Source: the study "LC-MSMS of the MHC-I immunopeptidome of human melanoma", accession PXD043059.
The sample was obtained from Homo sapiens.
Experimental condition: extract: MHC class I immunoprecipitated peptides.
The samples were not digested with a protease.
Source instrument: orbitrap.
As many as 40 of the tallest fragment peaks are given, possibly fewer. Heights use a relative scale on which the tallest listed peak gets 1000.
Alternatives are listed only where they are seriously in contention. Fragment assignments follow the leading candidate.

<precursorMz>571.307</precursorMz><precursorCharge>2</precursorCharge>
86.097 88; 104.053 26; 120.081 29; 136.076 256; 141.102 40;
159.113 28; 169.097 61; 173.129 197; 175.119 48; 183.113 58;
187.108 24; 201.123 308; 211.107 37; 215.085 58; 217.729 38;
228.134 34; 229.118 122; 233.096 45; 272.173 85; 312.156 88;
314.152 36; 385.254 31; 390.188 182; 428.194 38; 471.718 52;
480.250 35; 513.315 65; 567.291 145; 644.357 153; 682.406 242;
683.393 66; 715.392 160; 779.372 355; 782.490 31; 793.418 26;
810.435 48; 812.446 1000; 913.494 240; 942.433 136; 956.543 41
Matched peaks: y7 (812.446), a2 (201.123), y8 (913.494), y6 (715.392), y5 (644.357), b2 (229.118), imm. L/I (86.097), b3-H2O (312.156), y2 (272.173), y4 (513.315), int(PA) (169.097), y1 (175.119), int(PA-CO) (141.102), int(PAMQ) (428.194), b2-H2O (211.107), b5-H2O (480.250), y3 (385.254), imm. M (104.053)
Candidate: EVTPAMQIPR
Reliability: secure
Modifications: none; Chemical formula: C49H84N14O15S; Calculated monoisotopic mass: 1140.5961 Da; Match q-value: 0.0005; Residues the ladder does not order: E1-V2